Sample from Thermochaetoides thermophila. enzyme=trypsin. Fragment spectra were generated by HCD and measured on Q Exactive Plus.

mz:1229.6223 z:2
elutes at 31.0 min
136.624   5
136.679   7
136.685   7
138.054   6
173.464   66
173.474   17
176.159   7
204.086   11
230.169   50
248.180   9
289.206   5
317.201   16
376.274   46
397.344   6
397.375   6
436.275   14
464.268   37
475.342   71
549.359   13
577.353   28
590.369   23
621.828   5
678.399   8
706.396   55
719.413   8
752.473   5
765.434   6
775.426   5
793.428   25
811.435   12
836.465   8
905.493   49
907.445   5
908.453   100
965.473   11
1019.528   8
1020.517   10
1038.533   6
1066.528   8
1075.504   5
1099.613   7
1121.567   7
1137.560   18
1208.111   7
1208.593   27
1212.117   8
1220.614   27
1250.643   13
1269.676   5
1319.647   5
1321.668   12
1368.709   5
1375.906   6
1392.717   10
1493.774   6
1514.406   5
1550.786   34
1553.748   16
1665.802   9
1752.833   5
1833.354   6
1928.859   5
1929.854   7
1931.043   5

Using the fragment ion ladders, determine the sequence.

With a charge of 2+, the precursor at m/z 1229.6223 amounts to 2457.230 Da as a neutral molecule.

y series (read from the C-terminus; start 19.018, water plus a proton):
y1 376.274: +357.256 = K(+229.16)
y2 475.342: +99.068 = V
y3 590.369: +115.027 = D
y4 719.413: +129.044 = E
y5 905.493: +186.080 = W
y6 1020.517: +115.024 = D
y7 1121.567: +101.050 = T
y8 1208.593: +87.026 = S
y9 1321.668: +113.075 = L/I
y10 1392.717: +71.049 = A
y11 1493.774: +101.057 = T
y12 1550.786: +57.012 = G
y13 1665.802: +115.016 = a gap consistent with D
y14 1752.833: +87.031 = S
From the final y ion to the whole peptide (MH+): 705.40 = a gap that this step does not resolve

b ladder from the N-terminus, baseline proton = 1.007:
b1 317.201: +316.194 = S with the terminal +229.16
b2 464.268: +147.067 = F
b3 577.353: +113.085 = L/I
b4 706.396: +129.043 = E
b5 793.428: +87.032 = S
b6 908.453: +115.025 = a gap consistent with D
b7 965.473: +57.020 = G
b8 1066.528: +101.055 = T
b9 1137.560: +71.032 = A
b10 1250.643: +113.083 = L/I
b 1553.748: +303.105 = a gap that this step does not resolve

Combined: [TMT6plex]-SFLES[115.025]GTALSTDWEDVK[TMT6plex]. These steps give only the mass of each gap. L = Leu or Ile.

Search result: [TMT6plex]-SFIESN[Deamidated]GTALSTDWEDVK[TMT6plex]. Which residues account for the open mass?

N[Deamidated] accounts for the 115.025 gap (calc. 115.027).
The whole peptide comes to 2457.232 Da, against 2457.230 measured.

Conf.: 99%
Peak identities: [(230.17, "tag ion"), (289.21, "a1"), (317.20, "b1"), (376.27, "y1"), (436.28, "a2"), (464.27, "b2"), (475.34, "y2"), (549.36, "a3"), (577.35, "b3"), (590.37, "y3"), (678.40, "a4"), (706.40, "b4"), (719.41, "y4"), (765.43, "a5"), (793.43, "b5"), (905.49, "y5"), (908.45, "b6"), (965.47, "b7"), (1020.52, "y6"), (1038.53, "a8"), (1066.53, "b8"), (1121.57, "y7"), (1137.56, "b9"), (1208.59, "y8"), (1220.61, "p-H2O²⁺"), (1250.64, "b10"), (1321.67, "y9"), (1392.72, "y10"), (1493.77, "y11"), (1550.79, "y12"), (1553.75, "b13"), (1665.80, "y13"), (1752.83, "y14")]